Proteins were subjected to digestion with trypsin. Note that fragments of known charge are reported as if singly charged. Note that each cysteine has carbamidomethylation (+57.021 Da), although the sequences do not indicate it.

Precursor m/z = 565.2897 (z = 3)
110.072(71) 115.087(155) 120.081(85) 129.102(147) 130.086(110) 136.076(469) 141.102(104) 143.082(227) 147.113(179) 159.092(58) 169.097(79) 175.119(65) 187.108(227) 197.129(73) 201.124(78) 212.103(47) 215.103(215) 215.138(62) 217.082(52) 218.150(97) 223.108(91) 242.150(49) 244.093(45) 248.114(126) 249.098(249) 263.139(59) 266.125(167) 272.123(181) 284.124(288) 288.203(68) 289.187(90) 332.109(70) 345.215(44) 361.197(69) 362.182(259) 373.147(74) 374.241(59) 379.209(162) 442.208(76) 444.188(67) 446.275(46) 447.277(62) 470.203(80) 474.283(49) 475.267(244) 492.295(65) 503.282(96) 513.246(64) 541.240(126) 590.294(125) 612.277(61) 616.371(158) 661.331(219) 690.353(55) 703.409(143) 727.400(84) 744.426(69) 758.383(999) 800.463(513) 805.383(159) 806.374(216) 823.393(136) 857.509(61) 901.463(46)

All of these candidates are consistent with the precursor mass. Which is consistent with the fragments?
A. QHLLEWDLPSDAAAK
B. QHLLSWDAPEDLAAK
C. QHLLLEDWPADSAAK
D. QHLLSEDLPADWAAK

QHLLSEDLPADWAAK, labeled D. Matched b and y ions stand at 6 for A, 6 for B, 6 for C and 11 for D.

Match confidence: firm
Marked peaks:
| m/z | ion |
|---|---|
| 147.113 | y(1) |
| 218.150 | y(2) |
| 289.187 | y(3) |
| 475.267 | y(4) |
| 590.294 | y(5) |
| 661.331 | y(6) |
| 758.383 | y(7) |
| 266.125 | b(2) |
| 379.209 | b(3) |
| 492.295 | b(4) |
| 823.393 | b(7) |
| 129.102 | y(1)-H2O |
| 130.086 | y(1)-NH3 |
| 201.124 | y(2)-NH3 |
| 248.114 | b(2)-H2O |
| 249.098 | b(2)-NH3 |
| 361.197 | b(3)-H2O |
| 362.182 | b(3)-NH3 |
| 474.283 | b(4)-H2O |
| 690.353 | b(6)-H2O |
| 805.383 | b(7)-H2O |
| 806.374 | b(7)-NH3 |
| 115.087 | internal AA-CO |
| 141.102 | internal PA-CO |
| 143.082 | internal AA |
| 169.097 | internal PA |
| 217.082 | internal SE |
| 284.124 | internal PAD |
| 332.109 | internal SED |
| 444.188 | internal ADWA |
| 470.203 | internal PADW |
| 541.240 | internal PADWA |
| 612.277 | internal PADWAA |
| 110.072 | H immonium |
| 159.092 | W immonium |